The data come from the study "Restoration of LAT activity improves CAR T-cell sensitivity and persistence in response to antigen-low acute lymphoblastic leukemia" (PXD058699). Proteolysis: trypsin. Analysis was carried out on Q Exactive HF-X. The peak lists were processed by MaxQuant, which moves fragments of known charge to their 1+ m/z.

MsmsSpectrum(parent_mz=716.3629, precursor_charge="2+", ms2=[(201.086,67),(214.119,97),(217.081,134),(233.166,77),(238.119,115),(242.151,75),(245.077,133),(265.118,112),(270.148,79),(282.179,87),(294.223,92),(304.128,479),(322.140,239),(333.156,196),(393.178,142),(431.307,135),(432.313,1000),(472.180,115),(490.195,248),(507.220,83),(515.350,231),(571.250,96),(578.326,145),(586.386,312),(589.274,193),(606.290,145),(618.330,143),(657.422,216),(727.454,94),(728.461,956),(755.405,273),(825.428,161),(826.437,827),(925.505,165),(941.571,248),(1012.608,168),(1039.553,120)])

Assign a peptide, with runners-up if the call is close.
SSFANVAAAT(ph)PAIK(+4)
ID confidence: 99%

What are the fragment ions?
432.31,y4
728.46,y8-H3PO4
826.44,y8
304.13,b3-H2O
586.39,y6-H3PO4
755.41,y7
941.57,y10-H3PO4
490.20,b5-NH3
322.14,b3
515.35,y5-H3PO4
657.42,y7-H3PO4
333.16,internal-FAN
1012.61,y11-H3PO4
925.51,y9
606.29,b6
393.18,b4
1039.55,y10
214.12,internal-NV
282.18,internal-PAI
507.22,b5
242.15,internal-VAA

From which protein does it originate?
Death-inducer obliterator 1 (DIDO1, Q9BTC0), residues 571 to 584.